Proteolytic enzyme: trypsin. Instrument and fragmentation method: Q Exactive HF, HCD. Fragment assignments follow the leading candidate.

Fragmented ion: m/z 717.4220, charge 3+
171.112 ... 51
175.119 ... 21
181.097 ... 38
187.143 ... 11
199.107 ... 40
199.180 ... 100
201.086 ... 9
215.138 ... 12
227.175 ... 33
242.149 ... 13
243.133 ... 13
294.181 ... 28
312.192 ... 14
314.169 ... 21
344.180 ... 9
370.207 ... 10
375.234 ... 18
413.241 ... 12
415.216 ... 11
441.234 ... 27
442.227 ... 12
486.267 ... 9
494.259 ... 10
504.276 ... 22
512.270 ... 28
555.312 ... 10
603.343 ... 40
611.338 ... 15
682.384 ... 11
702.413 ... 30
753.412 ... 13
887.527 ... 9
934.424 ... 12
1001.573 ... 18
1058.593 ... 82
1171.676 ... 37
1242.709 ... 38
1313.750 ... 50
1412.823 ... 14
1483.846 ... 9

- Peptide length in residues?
  The peptide is 20 residues long.

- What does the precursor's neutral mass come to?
  2149.244 Da, which is the difference m/z − 1.00728 multiplied by 3.

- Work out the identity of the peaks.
  y1+ +R (175.119) | y3+ +SL (375.234) | y4+ +E (504.276) | y5+ +V (603.343) | y6+ +V (702.413) | y7+ +K[+57.0215] (887.527) | y8+ +N (1001.573) | y9+ +G (1058.593) | y10+ +L (1171.676) | y11+ +A (1242.709) | y12+ +A (1313.750) | y13+ +V (1412.823) | y14+ +A (1483.846) | b2+ +IL (227.175) | y4-H2O+ (486.267) | a2+ (199.180) | int. AV (171.112) | int. PT-H2O (181.097) | int. TL-CO (187.143) | int. PT (199.107) | int. EA (201.086) | int. TL (215.138) | int. AVA (242.149) | int. LE (243.133) | int. LPT-H2O (294.181) | int. LPT (312.192) | int. LEA (314.169) | int. TLE (344.180) | int. LEAV (413.241) | int. TLEA (415.216) | int. PTLE (441.234) | int. PTLEA (512.270) | int. PTLEAV (611.338)

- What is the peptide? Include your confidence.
  ILPTLEAVAALGNK[+57.0215]VVESLR 90%

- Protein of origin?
  Interleukin enhancer-binding factor 2 (ILF2, Q12905, Homo sapiens), residues 128 to 147.

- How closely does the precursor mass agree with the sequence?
  Error in ppm: -1.3 (calculated m/z 717.4230).

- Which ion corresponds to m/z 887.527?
  You are looking at y7+ at m/z 887.527, which corresponds to the last 7 residues (KVVESLR), charge 1+.